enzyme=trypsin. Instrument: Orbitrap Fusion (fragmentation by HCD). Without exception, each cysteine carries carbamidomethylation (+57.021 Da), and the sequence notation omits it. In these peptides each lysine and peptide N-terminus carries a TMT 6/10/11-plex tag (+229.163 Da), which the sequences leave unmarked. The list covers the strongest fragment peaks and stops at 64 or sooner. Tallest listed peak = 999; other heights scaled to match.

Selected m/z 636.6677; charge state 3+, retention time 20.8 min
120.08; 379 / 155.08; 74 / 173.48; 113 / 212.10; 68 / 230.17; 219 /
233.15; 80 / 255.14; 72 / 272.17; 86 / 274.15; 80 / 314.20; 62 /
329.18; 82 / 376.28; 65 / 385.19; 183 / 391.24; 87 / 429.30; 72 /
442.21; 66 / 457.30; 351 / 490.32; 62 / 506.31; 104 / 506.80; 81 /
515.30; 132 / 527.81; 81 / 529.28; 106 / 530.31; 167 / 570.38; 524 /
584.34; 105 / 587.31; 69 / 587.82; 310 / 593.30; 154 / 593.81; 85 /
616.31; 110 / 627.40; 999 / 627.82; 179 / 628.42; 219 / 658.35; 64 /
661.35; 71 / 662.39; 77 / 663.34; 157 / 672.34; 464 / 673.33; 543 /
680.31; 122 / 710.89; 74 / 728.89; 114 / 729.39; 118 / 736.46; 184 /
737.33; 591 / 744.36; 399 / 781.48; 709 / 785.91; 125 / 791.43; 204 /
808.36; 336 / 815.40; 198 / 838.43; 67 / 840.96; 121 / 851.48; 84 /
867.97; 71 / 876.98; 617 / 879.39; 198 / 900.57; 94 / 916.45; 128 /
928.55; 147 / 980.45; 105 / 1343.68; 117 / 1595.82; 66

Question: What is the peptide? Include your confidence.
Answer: AGVLGPGFTAAGSSSM(ox)PR
Conf.: high

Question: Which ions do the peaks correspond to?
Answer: y(2) +PR = 272.17, y(7) = 737.33, y(8) +A = 808.36, y(9) +A = 879.39, y(10) +T = 980.45, b(3) +AGV = 457.30, b(4) +L = 570.38, b(5) +G = 627.40, b(7) +PG = 781.48, b(8) +F = 928.55, y(2)-NH3 = 255.14, y(6)-CH4SO = 616.31, y(7)-CH4SO = 673.33, y(8)-CH4SO = 744.36, y(9)-CH4SO = 815.40, y(10)-CH4SO = 916.45, a(3) = 429.30, internal GPG = 212.10, F immonium = 120.08, tag ion = 230.17

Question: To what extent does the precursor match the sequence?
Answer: Calculated m/z: 636.6664; error: +2.0 ppm.

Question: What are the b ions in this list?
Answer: b3, b4, b5, b7 and b8.

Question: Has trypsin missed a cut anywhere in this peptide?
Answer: No.

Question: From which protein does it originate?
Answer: 1,3-beta-glucan synthase (CHLRE_13g574900v5, A0A2K3CZX6), residues 1348 to 1365.